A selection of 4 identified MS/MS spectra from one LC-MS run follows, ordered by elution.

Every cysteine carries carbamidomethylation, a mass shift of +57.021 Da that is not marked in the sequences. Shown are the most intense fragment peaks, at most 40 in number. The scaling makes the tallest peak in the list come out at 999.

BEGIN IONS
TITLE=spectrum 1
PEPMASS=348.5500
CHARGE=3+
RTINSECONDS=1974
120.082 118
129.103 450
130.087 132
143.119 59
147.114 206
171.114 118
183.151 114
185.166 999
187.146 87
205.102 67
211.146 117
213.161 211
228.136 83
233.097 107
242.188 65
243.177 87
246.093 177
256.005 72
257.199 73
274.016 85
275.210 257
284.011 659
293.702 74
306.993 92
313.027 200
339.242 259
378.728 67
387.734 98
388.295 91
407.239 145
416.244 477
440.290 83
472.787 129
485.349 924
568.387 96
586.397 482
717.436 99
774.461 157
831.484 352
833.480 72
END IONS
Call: VLGGMTPLKK
Chance of being right: 99%
Chemical formula: C47H86N12O12S
Error: +7.0 ppm
Labelled peaks: 129.103: y1-H2O, 130.087: y1-NH3, 143.119: int. LG-CO, 147.114: y1, 171.114: int. LG, 183.151: int. PL-CO, 185.166: a2, 205.102: int. MT-CO, 211.146: int. PL, 213.161: b2, 228.136: int. LGG, 233.097: int. MT, 242.188: a3, 243.177: y4++, 246.093: int. GGM, 257.199: y2-H2O, 275.210: y2, 293.702: y5++, 339.242: int. PLK, 378.728: y7-H2O++, 387.734: y7++, 388.295: y3, 407.239: y8-H2O++, 416.244: y8++, 440.290: int. TPLK, 472.787: y9++, 485.349: y4, 568.387: y5-H2O, 586.397: y5, 717.436: y6, 774.461: y7, 831.484: y8

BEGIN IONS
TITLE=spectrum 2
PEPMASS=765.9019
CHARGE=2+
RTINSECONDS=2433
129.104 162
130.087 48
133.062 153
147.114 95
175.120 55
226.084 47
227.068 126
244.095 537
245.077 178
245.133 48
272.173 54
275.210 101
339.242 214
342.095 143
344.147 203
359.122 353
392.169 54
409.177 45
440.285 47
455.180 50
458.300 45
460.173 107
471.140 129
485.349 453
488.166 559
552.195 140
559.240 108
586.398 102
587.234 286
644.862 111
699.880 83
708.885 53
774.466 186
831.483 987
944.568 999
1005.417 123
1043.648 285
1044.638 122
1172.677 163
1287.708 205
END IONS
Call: DQDEVLGGMTPLKK
Chance of being right: 99%
Chemical formula: C65H111N17O23S
Error: +8.7 ppm
Labelled peaks: 129.104: y1-H2O, 130.087: y1-NH3, 147.114: y1, 226.084: b2-H2O, 227.068: b2-NH3, 244.095: b2, 245.077: int. DE, 275.210: y2, 339.242: int. PLK, 342.095: b3-NH3, 344.147: int. DEV, 359.122: b3, 460.173: a4, 471.140: b4-NH3, 485.349: y4, 488.166: b4, 559.240: a5, 586.398: y5, 587.234: b5, 699.880: y13-NH3++, 774.466: y7, 831.483: y8, 944.568: y9, 1172.677: y11, 1287.708: y12

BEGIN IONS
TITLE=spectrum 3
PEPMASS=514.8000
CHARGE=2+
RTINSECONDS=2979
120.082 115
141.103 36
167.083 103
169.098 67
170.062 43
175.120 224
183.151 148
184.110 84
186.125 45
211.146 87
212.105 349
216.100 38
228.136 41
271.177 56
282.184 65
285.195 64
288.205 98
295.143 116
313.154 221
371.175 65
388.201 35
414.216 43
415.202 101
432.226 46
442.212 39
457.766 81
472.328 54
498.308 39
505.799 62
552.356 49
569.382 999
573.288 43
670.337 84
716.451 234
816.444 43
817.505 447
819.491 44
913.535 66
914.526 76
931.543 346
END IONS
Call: PNTFPAILR
Chance of being right: 99%
Chemical formula: C48H77N13O12
Error: +3.9 ppm
Labelled peaks: 120.082: imm F, 141.103: int. PA-CO, 169.098: int. PA, 175.120: y1, 184.110: a2, 212.105: b2, 216.100: int. NT, 271.177: y2-NH3, 282.184: int. PAI, 285.195: y5++, 288.205: y2, 295.143: b3-H2O, 313.154: b3, 442.212: b4-H2O, 457.766: y8-NH3++, 472.328: y4, 505.799: p-H2O++, 552.356: y5-NH3, 569.382: y5, 716.451: y6, 817.505: y7, 913.535: y8-H2O, 914.526: y8-NH3, 931.543: y8

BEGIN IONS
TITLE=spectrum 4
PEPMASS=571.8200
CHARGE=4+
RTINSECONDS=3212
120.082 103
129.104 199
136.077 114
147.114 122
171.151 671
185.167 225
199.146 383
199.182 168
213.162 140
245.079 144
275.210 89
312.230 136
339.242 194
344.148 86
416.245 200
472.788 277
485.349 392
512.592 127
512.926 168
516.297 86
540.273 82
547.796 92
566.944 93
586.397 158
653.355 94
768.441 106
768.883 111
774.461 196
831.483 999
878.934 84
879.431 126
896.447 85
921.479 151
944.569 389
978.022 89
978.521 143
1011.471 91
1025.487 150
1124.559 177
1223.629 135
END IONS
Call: VVLLLTDDQDEVLGGMTPLKK
Chance of being right: 90%
Chemical formula: C101H174N24O33S
Error: +4.9 ppm
Labelled peaks: 129.104: y1-H2O, 147.114: y1, 171.151: a2, 185.167: int. VL-CO, 199.146: b2, 213.162: int. VL, 245.079: int. DE, 275.210: y2, 312.230: b3, 339.242: int. PLK, 344.148: int. DEV, 416.245: y8++, 472.788: y9++, 485.349: y4, 586.397: y5, 774.461: y7, 831.483: y8, 921.479: y17-H2O++, 944.569: y9, 978.022: y18-H2O++, 978.521: y18-H2O++ M+1, 1223.629: b11-H2O

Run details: Taxonomy: Homo sapiens. Fragmentation: HCD.